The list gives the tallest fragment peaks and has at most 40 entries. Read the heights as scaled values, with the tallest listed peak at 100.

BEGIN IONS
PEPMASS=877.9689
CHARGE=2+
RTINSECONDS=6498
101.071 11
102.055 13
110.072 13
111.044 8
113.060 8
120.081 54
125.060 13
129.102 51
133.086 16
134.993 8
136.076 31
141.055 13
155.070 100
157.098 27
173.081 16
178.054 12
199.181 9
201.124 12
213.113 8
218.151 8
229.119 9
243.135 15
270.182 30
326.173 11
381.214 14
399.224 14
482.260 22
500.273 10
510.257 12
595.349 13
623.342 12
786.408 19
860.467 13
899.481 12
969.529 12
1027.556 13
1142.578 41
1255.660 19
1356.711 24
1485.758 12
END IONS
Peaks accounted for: y2 at 218.15 | y3 at 381.21 | y4 at 510.26 | y5 at 623.34 | y6 at 786.41 | y8 at 1027.56 | y9 at 1142.58 | y10 at 1255.66 | y11 at 1356.71 | y12 at 1485.76 | b1 at 157.10 | b2 at 270.18 | b3 at 399.22 | b4 at 500.27 | b8 at 969.53 | y2-NH3 at 201.12 | b4-H2O at 482.26 | b5-H2O at 595.35 | a1 at 129.10 | int ID at 229.12 | int LE at 243.14 | imm(Q) at 101.07 | imm(E) at 102.06 | imm(Y) at 136.08
Assignment: [+43.0058]-LLETIDQLYLEYAK (90%)
Precursor mass error: +5.4 ppm; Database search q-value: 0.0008; Source protein: Alpha-actinin-1 (ACTN1, P12814); Protein's organism: Homo sapiens; Neutral mass: 1753.923 Da; Order not fixed by the main ion series: Q7-L8, A13-K14

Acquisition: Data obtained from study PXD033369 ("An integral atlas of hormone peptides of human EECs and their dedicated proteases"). The sample originates from Homo sapiens. Recorded for this sample: genotype: PCSK1 and PCSK2 double knockout. Proteolytic enzyme: trypsin. Run on Orbitrap Exploris 480.